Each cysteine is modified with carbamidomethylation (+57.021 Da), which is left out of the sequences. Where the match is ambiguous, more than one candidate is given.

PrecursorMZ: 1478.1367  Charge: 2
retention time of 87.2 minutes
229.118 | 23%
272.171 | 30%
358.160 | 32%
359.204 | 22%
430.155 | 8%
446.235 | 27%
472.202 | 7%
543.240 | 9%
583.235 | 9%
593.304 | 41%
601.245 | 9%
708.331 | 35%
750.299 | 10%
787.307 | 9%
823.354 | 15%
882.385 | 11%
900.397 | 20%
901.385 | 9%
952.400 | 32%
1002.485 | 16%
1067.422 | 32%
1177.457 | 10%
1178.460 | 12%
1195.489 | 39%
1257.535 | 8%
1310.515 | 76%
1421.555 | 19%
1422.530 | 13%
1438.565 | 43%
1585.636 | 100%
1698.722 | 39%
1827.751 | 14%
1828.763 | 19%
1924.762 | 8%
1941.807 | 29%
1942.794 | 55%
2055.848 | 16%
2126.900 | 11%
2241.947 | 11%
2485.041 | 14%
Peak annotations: y2 = 272.171, y3 = 359.204, y4 = 446.235, y5 = 593.304, y6 = 708.331, y7 = 823.354, y8 = 952.400, y9 = 1067.422, y10 = 1195.489, y11 = 1310.515, y12 = 1438.565, y13 = 1585.636, y14 = 1698.722, y15 = 1827.751, y16 = 1942.794, y17 = 2055.848, y18 = 2126.900, y19 = 2241.947, y22 = 2485.041, b2 = 229.118, b3 = 358.160, b9 = 900.397, b12 = 1257.535, y10-H2O = 1177.457, y10-NH3 = 1178.460, y12-NH3 = 1421.555, y16-H2O = 1924.762, b9-H2O = 882.385, y15 13C = 1828.763
Match: VEEIGGEDAIDELFQDQDEDDFSSPR
ID confidence: 99%
Molecular formula: C124H183N31O53
Error: +0.4 ppm
Explained intensity: 86%
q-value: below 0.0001
Protein's organism: Sordaria macrospora
Precursor neutral mass: 2954.259 Da

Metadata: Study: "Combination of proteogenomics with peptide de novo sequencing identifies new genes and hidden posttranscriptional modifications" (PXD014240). The sample originates from Sordaria macrospora. Sample details: strain: R19027 (wild type); genotype: wild type; genome: PRJNA391581; material: mycelium; time: 7 days; medium: BMM liquid medium; method: trypsin digestion, pH 8. Proteolysis was carried out with trypsin.